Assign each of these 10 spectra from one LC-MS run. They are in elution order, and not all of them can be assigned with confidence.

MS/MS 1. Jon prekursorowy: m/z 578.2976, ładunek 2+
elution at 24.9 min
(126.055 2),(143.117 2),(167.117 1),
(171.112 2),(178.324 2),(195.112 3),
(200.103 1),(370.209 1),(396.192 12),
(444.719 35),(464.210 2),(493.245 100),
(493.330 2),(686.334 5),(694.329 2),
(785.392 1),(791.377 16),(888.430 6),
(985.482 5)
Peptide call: AVPPPGGGYGGAR
Probability: 90%
Modifications: none
Formula: C51H78N16O15
Peak identities: 143.117 (a2) | 167.117 (int. PP-CO) | 171.112 (b2) | 195.112 (int. PP) | 396.192 (y9++) | 444.719 (y10++) | 493.245 (y11++) | 694.329 (y8) | 791.377 (y9) | 888.430 (y10) | 985.482 (y11)

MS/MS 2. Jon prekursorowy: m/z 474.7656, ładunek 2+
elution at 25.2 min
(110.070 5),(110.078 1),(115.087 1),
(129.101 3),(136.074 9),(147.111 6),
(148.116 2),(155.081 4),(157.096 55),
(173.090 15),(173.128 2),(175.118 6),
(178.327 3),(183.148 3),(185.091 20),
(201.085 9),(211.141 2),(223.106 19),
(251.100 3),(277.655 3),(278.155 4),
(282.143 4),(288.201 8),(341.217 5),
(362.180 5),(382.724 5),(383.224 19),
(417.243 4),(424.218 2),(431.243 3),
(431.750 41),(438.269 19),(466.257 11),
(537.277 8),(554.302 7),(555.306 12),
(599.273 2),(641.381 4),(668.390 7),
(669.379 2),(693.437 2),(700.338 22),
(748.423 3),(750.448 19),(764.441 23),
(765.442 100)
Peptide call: SPPLHELR
Probability: 99%
Modifications: none
Formula: C42H69N13O12
Peak identities: 110.070 (imm H) | 157.096 (a2) | 175.118 (y1) | 185.091 (b2) | 277.655 (y4++) | 282.143 (b3) | 288.201 (y2) | 382.724 (y6++) | 417.243 (y3) | 431.243 (y7++) | 466.257 (precursor-NH3++) | 537.277 (y4-NH3) | 554.302 (y4) | 764.441 (y6)

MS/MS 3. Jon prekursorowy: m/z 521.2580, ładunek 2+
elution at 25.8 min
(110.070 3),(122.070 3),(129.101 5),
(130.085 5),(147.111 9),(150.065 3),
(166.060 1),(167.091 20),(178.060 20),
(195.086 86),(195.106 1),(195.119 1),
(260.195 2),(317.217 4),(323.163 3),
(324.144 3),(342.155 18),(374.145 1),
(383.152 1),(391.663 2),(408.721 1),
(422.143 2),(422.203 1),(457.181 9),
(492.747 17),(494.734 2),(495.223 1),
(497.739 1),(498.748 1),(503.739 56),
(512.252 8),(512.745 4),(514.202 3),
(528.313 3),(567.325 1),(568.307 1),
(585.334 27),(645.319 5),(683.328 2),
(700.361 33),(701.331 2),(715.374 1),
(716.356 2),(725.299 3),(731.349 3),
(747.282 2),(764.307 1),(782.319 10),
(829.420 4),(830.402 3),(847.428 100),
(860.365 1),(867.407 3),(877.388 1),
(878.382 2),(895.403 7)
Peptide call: GHFDGPNGLK
Probability: 99%
Modifications: none
Formula: C46H68N14O14
Peak identities: 110.070 (imm H) | 129.101 (y1-H2O) | 130.085 (y1-NH3) | 147.111 (y1) | 167.091 (a2) | 195.086 (b2) | 260.195 (y2) | 317.217 (y3) | 324.144 (b3-H2O) | 342.155 (b3) | 383.152 (b8-NH3++) | 391.663 (b8++) | 457.181 (b4) | 492.747 (y9++) | 512.252 (precursor-H2O++) | 512.745 (precursor-NH3++) | 514.202 (b5) | 528.313 (y5) | 568.307 (y6-NH3) | 585.334 (y6) | 683.328 (y7-NH3) | 700.361 (y7) | 725.299 (b7) | 764.307 (b8-H2O) | 782.319 (b8) | 829.420 (y8-H2O) | 830.402 (y8-NH3) | 847.428 (y8) | 867.407 (a9) | 877.388 (b9-H2O) | 878.382 (b9-NH3) | 895.403 (b9)

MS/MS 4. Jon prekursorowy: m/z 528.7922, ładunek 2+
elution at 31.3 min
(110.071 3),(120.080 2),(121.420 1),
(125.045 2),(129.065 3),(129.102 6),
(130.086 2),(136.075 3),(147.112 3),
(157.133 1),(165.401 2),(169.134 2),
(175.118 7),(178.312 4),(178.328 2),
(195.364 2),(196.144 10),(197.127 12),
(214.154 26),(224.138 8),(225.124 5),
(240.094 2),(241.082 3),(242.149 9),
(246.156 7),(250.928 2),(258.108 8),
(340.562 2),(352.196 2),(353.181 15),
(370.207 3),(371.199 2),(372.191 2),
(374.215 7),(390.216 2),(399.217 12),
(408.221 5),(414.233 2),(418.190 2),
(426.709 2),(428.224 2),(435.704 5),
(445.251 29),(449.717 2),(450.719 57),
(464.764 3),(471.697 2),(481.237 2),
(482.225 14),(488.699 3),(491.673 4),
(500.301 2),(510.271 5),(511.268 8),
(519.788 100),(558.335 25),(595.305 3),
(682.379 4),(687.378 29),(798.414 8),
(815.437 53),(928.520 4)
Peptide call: QIQELAQAR
Probability: 99%
Modifications: none
Formula: C44H77N15O15
Peak identities: 175.118 (y1) | 214.154 (a2) | 224.138 (b2-H2O) | 225.124 (b2-NH3) | 242.149 (b2) | 246.156 (y2) | 258.108 (int. QE) | 352.196 (b3-H2O) | 353.181 (b3-NH3) | 370.207 (b3) | 374.215 (y3) | 399.217 (y7-H2O++) | 408.221 (y7++) | 428.224 (y4-NH3) | 445.251 (y4) | 464.764 (y8++) | 481.237 (b4-H2O) | 482.225 (b4-NH3) | 519.788 (precursor-H2O++) | 558.335 (y5) | 595.305 (b5-NH3) | 687.378 (y6) | 798.414 (y7-NH3) | 815.437 (y7) | 928.520 (y8)

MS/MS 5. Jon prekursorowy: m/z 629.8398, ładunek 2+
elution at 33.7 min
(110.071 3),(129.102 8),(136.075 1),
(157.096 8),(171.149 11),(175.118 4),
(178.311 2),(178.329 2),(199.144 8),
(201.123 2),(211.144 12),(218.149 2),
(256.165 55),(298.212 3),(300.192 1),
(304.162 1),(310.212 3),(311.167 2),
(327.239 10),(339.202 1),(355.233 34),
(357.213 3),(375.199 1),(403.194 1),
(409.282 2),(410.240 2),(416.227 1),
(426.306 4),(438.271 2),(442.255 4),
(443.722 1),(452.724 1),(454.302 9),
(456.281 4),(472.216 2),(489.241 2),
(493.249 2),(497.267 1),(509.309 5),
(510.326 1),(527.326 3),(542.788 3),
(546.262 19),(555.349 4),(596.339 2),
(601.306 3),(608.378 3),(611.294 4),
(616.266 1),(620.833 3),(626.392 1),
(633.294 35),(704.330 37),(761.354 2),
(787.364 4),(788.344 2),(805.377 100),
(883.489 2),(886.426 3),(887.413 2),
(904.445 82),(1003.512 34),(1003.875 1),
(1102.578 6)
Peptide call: GVVVVTASGNAER
Probability: 99%
Modifications: none
Formula: C52H91N17O19
Peak identities: 129.102 (a2) | 157.096 (b2) | 171.149 (int. VV-CO) | 175.118 (y1) | 199.144 (int. VV) | 201.123 (int. VT) | 256.165 (b3) | 298.212 (int. VVV) | 300.192 (int. VVT) | 304.162 (y2) | 327.239 (a4) | 355.233 (b4) | 375.199 (y3) | 403.194 (y8++) | 426.306 (a5) | 443.722 (y9-H2O++) | 452.724 (y9++) | 454.302 (b5) | 472.216 (y4-NH3) | 489.241 (y4) | 542.788 (y11-H2O++) | 546.262 (y5) | 555.349 (b6) | 608.378 (b7-H2O) | 616.266 (y6-NH3) | 620.833 (precursor-H2O++) | 626.392 (b7) | 633.294 (y6) | 704.330 (y7) | 787.364 (y8-H2O) | 788.344 (y8-NH3) | 805.377 (y8) | 887.413 (y9-NH3) | 904.445 (y9) | 1003.512 (y10) | 1102.578 (y11)

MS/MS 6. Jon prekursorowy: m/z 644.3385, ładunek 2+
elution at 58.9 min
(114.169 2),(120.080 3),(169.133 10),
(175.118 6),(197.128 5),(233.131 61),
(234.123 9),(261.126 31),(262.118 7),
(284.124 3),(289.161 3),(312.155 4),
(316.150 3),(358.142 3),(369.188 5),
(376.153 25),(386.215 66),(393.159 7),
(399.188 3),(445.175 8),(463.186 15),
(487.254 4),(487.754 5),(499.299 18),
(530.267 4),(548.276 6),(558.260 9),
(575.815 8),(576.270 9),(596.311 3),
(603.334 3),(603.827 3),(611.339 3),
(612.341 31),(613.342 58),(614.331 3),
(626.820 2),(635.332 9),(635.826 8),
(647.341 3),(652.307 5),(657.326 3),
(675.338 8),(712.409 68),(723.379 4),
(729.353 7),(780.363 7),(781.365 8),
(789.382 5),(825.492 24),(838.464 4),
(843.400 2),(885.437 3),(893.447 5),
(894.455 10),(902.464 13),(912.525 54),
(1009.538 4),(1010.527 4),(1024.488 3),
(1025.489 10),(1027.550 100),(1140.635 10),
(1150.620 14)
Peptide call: M(ox)LDSLVNLPNR
Probability: 99%
Modifications: oxidation on M1
Formula: C54H94N16O18S
Peak identities: 175.118 (y1) | 197.128 (b2-CH4SO) | 233.131 (a2) | 261.126 (b2) | 289.161 (y2) | 312.155 (b3-CH4SO) | 316.150 (int. LDS) | 358.142 (b3-H2O) | 369.188 (y3-NH3) | 376.153 (b3) | 386.215 (y3) | 399.188 (b4-CH4SO) | 445.175 (b4-H2O) | 463.186 (b4) | 499.299 (y4) | 548.276 (a5) | 558.260 (b5-H2O) | 576.270 (b5) | 596.311 (y5-NH3) | 611.339 (b6-CH4SO) | 612.341 (precursor-CH4SO++) | 613.342 (y5) | 635.332 (precursor-H2O++) | 635.826 (precursor-NH3++) | 647.341 (a6) | 657.326 (b6-H2O) | 675.338 (b6) | 712.409 (y6) | 789.382 (b7) | 825.492 (y7) | 838.464 (b8-CH4SO) | 885.437 (b8-NH3) | 902.464 (b8) | 912.525 (y8) | 1009.538 (y9-H2O) | 1010.527 (y9-NH3) | 1027.550 (y9) | 1140.635 (y10)
Probably mixed in: NFMIQGGDFTR/2 at m/z 643.30, with 262.118 (b2) | 393.159 (b3) | 652.307 (y6) | 780.363 (y7) | 893.447 (y8) | 1024.488 (y9)

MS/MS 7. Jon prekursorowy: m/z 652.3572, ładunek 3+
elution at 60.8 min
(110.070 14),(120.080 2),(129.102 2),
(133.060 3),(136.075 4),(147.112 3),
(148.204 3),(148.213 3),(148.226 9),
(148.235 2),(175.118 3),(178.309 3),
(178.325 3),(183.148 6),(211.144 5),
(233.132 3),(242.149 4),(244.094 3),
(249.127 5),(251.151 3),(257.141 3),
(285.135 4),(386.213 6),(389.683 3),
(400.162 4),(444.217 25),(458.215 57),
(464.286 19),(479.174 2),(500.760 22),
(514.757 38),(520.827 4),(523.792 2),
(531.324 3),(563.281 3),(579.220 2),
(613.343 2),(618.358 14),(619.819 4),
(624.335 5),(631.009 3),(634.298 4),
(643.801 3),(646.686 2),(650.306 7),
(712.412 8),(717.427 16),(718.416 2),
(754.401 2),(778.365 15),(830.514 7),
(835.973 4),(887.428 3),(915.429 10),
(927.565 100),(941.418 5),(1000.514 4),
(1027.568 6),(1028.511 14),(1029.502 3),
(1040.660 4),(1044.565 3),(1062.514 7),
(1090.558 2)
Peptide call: HFDHIQHLPLVSTALAR
Probability: 99%
Modifications: none
Formula: C89H139N27O23
Peak identities: 110.070 (imm H) | 120.080 (imm F) | 175.118 (y1) | 183.148 (int. LP-CO) | 211.144 (int. LP) | 242.149 (int. IQ) | 251.151 (int. HI) | 257.141 (a2) | 285.135 (b2) | 389.683 (b6++) | 400.162 (b3) | 458.215 (b7++) | 464.286 (y9++) | 514.757 (b8++) | 520.827 (y10++) | 531.324 (y5) | 563.281 (b9++) | 618.358 (y6) | 619.819 (b10++) | 646.686 (precursor-NH3+++) | 650.306 (b5) | 717.427 (y7) | 754.401 (b13-H2O++) | 778.365 (b6) | 830.514 (y8) | 835.973 (y15++) | 887.428 (a7) | 915.429 (b7) | 927.565 (y9) | 1000.514 (a8) | 1028.511 (b8) | 1040.660 (y10)

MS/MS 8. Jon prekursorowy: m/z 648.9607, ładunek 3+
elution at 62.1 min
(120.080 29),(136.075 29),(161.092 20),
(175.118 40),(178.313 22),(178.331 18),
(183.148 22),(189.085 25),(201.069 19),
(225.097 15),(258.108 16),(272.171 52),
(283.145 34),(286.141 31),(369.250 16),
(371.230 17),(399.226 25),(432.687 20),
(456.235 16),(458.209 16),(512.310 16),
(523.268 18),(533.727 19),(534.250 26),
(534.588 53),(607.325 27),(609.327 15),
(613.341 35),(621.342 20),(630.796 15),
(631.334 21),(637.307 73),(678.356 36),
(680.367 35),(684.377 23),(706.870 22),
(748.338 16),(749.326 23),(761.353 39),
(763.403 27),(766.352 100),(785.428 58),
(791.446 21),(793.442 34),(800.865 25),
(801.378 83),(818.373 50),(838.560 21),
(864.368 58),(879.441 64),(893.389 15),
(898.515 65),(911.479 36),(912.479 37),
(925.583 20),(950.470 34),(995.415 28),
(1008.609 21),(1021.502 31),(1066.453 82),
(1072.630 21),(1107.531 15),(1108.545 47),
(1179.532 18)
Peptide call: AHEIQGC(nem)MALENSFNR
Probability: 90%
Modifications: N-ethylmaleimide on C7
Formula: C81H125N25O27S2
Peak identities: 120.080 (imm F) | 175.118 (y1) | 432.687 (b7++) | 523.268 (y4) | 533.727 (b9++) | 637.307 (y5) | 748.338 (y6-H2O) | 749.326 (y6-NH3) | 766.352 (y6) | 864.368 (b7) | 879.441 (y7) | 950.470 (y8) | 995.415 (b8) | 1066.453 (b9) | 1179.532 (b10)

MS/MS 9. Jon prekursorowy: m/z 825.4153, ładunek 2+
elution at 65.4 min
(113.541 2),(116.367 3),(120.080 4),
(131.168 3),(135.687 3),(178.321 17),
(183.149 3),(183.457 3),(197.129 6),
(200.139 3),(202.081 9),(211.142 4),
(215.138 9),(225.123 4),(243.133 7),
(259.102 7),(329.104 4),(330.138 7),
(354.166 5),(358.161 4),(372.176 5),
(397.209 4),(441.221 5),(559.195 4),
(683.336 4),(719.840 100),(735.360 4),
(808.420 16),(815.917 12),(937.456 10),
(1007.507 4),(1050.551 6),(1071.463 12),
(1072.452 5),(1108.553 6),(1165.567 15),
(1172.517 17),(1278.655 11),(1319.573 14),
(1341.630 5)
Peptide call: EIELDIEPTYTAQK
Probability: 90%
Modifications: none
Formula: C73H116N16O27
Peak identities: 215.138 (a2) | 225.123 (b2-H2O) | 243.133 (b2) | 354.166 (b3-H2O) | 358.161 (int. ELD) | 372.176 (b3) | 808.420 (y7) | 937.456 (y8) | 1050.551 (y9) | 1165.567 (y10) | 1278.655 (y11)

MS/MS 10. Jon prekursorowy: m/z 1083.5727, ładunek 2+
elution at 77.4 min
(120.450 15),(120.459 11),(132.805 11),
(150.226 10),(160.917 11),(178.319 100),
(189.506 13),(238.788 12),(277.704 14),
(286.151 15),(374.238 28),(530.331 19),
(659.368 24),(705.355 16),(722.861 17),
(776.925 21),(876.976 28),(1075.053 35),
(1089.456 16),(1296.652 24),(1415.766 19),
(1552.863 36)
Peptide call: WVESIHDESIVLVEGVVQK
Probability: 60%
Peak identities: 286.151 (b2) | 374.238 (y3) | 530.331 (y5) | 659.368 (y6) | 1075.053 (precursor-NH3++)

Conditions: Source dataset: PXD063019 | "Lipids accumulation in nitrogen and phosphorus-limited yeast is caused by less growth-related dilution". Organisms in this study: Yarrowia lipolytica and Rhodotorula toruloides. Recorded for this sample: strain: IFO0880; material: cells; method: label-free data-dependent acquisition, Orbitrap Fusion Lumos. Proteins were subjected to digestion with trypsin. Ion dissociation was performed by HCD.